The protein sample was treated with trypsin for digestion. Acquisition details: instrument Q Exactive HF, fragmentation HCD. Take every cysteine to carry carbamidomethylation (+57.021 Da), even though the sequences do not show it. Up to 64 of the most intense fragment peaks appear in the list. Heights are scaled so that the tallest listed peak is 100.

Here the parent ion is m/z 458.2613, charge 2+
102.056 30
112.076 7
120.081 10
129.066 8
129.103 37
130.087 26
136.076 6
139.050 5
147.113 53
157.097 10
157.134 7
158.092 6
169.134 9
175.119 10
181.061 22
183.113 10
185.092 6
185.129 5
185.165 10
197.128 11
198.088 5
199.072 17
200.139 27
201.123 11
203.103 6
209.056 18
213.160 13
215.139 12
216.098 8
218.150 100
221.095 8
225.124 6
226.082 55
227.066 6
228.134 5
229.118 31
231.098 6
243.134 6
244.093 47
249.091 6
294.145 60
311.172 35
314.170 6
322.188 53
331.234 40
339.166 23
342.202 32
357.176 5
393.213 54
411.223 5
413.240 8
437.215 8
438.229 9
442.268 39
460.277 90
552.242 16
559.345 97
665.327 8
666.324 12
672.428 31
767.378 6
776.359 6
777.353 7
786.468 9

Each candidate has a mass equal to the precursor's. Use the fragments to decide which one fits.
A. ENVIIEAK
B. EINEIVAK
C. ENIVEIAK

Best fit: C
The matched b and y ions number 6 for A, 6 for B and 9 for C.

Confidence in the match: almost certain, 99%
Labelled peaks:
ion	m/z
y1	147.113
y2	218.150
y3	331.234
y4	460.277
y5	559.345
y6	672.428
y7	786.468
b2	244.093
b3	357.176
y1-H2O	129.103
y1-NH3	130.087
y2-H2O	200.139
y2-NH3	201.123
y4-H2O	442.268
b2-H2O	226.082
b2-NH3	227.066
b3-H2O	339.166
a1	102.056
a2	216.098
int IA-CO	157.134
int IA	185.129
int IV-CO	185.165
int IV	213.160
int EI-CO	215.139
int EI-H2O	225.124
int NI	228.134
int VE	229.118
int EI	243.134
int EIA	314.170
int IVE	342.202
int VEIA	413.240